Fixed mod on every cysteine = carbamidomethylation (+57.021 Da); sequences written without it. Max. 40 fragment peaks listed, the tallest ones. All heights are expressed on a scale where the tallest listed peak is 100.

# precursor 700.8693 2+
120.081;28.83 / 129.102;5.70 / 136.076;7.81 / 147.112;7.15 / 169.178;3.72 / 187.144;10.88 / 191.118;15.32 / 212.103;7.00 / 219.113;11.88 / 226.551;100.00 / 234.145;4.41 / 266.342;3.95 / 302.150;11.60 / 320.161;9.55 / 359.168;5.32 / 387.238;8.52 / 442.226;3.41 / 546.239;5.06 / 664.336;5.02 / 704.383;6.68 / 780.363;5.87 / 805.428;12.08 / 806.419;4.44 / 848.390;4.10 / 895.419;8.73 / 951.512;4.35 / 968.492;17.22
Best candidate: AFTLYTTLDDLK [0.99]
Modified residues: none; Molecular formula: C65H101N13O21; Monoisotopic mass: 1399.7235 Da; Bonds covered: 6 of 11; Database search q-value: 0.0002; Order not shown by the fragments: A1-F2, T7-L11
Peak annotations: 120.081 = Imm-F; 129.102 = y1-H2O; 136.076 = Imm-Y; 147.112 = y1; 191.118 = a2; 219.113 = b2; 302.150 = b3-H2O; 320.161 = b3; 704.383 = y6; 805.428 = y7; 968.492 = y8

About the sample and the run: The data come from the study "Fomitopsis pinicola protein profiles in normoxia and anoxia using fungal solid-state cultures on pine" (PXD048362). The sample material stems from Fomitopsis pinicola. The enzyme used for digestion was trypsin. Instrument used: Orbitrap Exploris 480.